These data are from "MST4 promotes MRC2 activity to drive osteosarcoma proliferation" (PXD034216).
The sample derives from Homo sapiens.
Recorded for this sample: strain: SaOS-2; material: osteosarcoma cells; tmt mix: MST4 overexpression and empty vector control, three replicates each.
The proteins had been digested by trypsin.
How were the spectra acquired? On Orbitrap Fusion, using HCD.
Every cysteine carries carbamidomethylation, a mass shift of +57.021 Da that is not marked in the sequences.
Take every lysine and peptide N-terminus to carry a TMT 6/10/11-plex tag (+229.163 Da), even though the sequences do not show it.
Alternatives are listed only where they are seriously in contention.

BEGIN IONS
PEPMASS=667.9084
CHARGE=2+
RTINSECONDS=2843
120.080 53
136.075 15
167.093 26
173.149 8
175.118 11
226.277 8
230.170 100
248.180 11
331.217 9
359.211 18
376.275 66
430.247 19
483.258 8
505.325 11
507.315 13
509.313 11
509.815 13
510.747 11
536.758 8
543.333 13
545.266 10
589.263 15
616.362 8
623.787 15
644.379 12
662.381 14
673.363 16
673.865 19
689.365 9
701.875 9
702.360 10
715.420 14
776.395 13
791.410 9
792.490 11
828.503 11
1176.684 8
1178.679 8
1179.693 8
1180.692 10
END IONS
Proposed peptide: EAITAIMK (very high)
Modifications: only the fixed ones | Elemental formula: C54[13C]8H109N11[15N]2O16S | Precursor error: -1.7 ppm | Explained intensity: 43% | Cleavages seen: 7 of 7 | Stretches of unproven order: none
Ions assigned: 230.170 = tag ion; 331.217 = a1; 359.211 = b1; 376.275 = y1; 430.247 = b2; 507.315 = y2; 543.333 = b3; 644.379 = b4; 715.420 = b5; 792.490 = y5; 828.503 = b6